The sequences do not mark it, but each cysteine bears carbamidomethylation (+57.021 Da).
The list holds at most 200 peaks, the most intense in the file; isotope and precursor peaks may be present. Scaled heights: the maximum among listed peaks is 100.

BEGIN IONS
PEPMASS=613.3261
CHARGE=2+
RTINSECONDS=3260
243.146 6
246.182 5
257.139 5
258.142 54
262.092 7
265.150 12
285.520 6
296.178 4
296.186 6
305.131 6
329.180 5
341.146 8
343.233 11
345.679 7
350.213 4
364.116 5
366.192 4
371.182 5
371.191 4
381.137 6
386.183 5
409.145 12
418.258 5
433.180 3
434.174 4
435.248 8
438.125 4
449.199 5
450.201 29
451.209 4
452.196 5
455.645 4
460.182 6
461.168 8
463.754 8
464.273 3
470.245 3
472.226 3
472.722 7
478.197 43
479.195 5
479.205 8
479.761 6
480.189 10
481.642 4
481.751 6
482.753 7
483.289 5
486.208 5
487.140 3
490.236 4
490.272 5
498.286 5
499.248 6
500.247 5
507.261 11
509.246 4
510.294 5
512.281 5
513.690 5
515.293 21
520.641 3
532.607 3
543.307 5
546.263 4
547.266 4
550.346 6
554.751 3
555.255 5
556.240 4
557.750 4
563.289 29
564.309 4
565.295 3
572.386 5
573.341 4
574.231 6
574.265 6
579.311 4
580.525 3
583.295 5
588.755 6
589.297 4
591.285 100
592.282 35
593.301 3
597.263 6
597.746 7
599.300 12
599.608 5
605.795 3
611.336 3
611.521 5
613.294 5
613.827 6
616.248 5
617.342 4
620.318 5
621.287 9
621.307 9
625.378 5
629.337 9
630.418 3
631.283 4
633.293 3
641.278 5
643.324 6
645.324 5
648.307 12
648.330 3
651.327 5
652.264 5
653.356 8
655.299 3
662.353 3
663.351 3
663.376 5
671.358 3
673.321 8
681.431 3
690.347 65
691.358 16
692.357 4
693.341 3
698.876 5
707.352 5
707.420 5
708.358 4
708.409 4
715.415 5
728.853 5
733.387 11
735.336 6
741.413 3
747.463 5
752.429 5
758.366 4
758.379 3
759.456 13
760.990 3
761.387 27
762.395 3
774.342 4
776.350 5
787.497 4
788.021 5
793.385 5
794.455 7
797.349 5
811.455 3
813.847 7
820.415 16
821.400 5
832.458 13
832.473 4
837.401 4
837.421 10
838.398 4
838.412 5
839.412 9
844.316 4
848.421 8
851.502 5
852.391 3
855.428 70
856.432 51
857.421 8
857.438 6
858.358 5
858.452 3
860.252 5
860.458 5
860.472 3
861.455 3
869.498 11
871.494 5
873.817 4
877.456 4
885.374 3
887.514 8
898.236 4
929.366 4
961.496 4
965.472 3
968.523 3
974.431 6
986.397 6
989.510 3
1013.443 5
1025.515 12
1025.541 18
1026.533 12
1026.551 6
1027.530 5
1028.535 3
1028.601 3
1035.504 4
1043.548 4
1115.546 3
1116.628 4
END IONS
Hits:
  SLGLPENHIVF (prob. 99%)
PTMs: none
Precursor mass error: -10.3 ppm
Backbone bonds with an ion: 8 of 10
Assigned peaks: b3 258.142, y2 265.150, y6-17^2 371.182, y4 515.293, b6-18 579.311, y5 629.337, b7-18 693.341, y6 758.379, y7-18 837.421, y7-17 838.412, b8 848.421, y7 855.428, y7 13C 856.432, y7 13C2 857.438, b9 961.496, y8 968.523, y9 1025.541, y9 13C 1026.551, b10-17 1043.548

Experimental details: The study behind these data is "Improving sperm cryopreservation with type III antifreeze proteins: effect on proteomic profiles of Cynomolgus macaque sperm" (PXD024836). Proteolysis: trypsin. The data come from timsTOF Pro.